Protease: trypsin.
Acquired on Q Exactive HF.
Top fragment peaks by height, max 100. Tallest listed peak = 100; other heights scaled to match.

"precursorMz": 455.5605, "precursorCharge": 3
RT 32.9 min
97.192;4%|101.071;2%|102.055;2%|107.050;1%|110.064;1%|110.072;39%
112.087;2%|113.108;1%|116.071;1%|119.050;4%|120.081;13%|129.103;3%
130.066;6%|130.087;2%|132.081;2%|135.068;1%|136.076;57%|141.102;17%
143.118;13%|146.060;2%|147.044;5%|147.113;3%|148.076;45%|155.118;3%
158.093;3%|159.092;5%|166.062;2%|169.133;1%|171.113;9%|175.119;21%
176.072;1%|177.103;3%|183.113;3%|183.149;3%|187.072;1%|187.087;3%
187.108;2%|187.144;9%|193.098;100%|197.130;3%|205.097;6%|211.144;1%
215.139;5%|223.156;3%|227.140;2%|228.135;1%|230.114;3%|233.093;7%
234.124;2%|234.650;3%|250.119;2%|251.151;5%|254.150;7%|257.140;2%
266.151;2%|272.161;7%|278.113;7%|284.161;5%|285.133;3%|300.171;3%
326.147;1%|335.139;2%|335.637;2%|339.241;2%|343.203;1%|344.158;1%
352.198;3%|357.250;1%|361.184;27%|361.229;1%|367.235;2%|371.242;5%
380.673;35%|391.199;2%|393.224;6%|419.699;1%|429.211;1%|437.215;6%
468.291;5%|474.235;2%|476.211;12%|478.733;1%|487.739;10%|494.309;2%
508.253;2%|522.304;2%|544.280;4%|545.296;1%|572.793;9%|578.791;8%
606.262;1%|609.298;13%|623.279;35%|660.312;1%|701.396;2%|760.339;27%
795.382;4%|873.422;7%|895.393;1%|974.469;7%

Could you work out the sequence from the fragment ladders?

The 3+ precursor ion, m/z 455.5605, has neutral mass 1363.660 Da.

y ions, from the C-terminus, starting at water plus a proton (19.018):
y1 175.119: +156.101 = R
y(n) 361.184: +186.065 = maybe W, or A + D, or E + G; order not shown
y(n) 476.211: +115.027 = D
y(n) 623.279: +147.068 = F
y(n) 760.339: +137.060 = H
y(n) 873.422: +113.083 = L/I
y(n) 974.469: +101.047 = T
Subtract the last y ion from the whole peptide (MH+): 390.20 = an open gap

With a proton (1.007) as the starting point, the b ladder from the N-terminus reads:
b2 278.113: +277.106 = maybe N + Y; order not shown
b3 391.199: +113.086 = L/I

These steps get as far as [gap 277.106]LTLHFD[gap 186.065]R, leaving the gaps open. Leu and Ile weigh the same, so both are written L.

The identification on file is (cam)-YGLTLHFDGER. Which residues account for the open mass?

Gap 277.106 -> (cam)-YG (277.106)
Gap 186.065 -> GE (186.064)
Total: 1363.652 Da calculated, 1363.660 Da from the precursor.

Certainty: 85%
Fragment assignments: 102.055: Imm-E, 110.072: Imm-H, 112.087: Imm-R-NH3, 120.081: Imm-F, 136.076: Imm-Y, 143.118: internal-GL-CO, 158.093: y1-NH3, 171.113: internal-GL, 175.119: y1, 187.072: internal-GE, 187.144: internal-LT-CO, 193.098: a1, 197.130: internal-LT-H2O, 215.139: internal-LT, 223.156: internal-LH-CO, 250.119: a2, 251.151: internal-LH, 254.150: internal-GLT-H2O, 257.140: internal-HF-CO, 272.161: internal-GLT, 278.113: b2, 285.133: internal-HF, 344.158: y3-NH3, 352.198: internal-TLH, 361.184: y3, 380.673: y6(2+), 391.199: b3, 437.215: y7(2+), 474.235: b4-H2O, 476.211: y4, 478.733: y8-H2O(2+), 487.739: y8(2+), 544.280: y9(2+), 572.793: y10(2+), 623.279: y5, 760.339: y6, 873.422: y7, 974.469: y8